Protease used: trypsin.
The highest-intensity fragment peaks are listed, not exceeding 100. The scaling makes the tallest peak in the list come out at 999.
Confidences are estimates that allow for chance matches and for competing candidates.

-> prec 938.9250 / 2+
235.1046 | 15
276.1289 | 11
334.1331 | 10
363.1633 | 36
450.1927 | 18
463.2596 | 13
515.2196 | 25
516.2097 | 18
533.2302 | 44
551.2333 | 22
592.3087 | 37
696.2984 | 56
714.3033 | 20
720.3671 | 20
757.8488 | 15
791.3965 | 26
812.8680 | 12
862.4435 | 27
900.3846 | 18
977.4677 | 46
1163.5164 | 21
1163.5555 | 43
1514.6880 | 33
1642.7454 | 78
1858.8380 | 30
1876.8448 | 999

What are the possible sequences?
SFQSTYWDAAQEGMKK
Estimated confidence: 99%

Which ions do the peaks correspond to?
| m/z | ion |
|---|---|
| 592.3087 | y5 |
| 720.3671 | y6 |
| 791.3965 | y7 |
| 862.4435 | y8 |
| 977.4677 | y9 |
| 1163.5555 | y10 |
| 1514.6880 | y13 |
| 757.8488 | y13^2+ |
| 1642.7454 | y14 |
| 235.1046 | b2 |
| 363.1633 | b3 |
| 450.1927 | b4 |
| 714.3033 | b6 |
| 900.3846 | b7 |
| 812.8680 | y14-H2O^2+ |
| 533.2302 | b5-H2O |
| 696.2984 | b6-H2O |
| 1876.8448 | prec |